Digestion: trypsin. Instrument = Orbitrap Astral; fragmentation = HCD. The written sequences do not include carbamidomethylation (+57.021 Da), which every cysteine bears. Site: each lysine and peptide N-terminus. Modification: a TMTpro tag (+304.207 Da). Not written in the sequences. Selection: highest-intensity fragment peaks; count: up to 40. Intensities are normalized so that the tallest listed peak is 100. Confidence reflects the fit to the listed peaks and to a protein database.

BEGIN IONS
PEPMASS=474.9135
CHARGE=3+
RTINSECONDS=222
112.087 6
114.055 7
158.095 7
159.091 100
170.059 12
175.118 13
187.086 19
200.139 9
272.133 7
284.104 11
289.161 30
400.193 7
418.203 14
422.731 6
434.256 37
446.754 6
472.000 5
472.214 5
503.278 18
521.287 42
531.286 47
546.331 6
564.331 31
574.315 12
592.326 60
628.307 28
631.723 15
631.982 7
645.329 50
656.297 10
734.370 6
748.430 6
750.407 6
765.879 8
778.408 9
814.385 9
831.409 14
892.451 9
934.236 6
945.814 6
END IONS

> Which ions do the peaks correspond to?
175.118 -> y1+, 289.161 -> y2+, 418.203 -> y3+, 531.286 -> y4+, 645.329 -> y5+, 831.409 -> y6+, 434.256 -> b1+, 521.287 -> b2+, 592.326 -> b3+, 778.408 -> b4+, 892.451 -> b5+, 158.095 -> y1-NH3+, 272.133 -> y2-NH3+, 400.193 -> y3-H2O+, 628.307 -> y5-NH3+, 814.385 -> y6-NH3+, 503.278 -> b2-H2O+, 574.315 -> b3-H2O+, 564.331 -> a3+, 750.407 -> a4+, 112.087 -> imm(R-NH3), 159.091 -> imm(W)

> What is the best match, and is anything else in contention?
ESAWNLENR
Confidence: confident, 99%
Not ruled out: nothing close

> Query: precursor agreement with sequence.
m/z calculated: 474.9147. Resulting error: -2.6 ppm.

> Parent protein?
Phosphoglycerate mutase 1 (PGAM1, P18669), residues 13 to 21.

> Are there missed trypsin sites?
None were missed.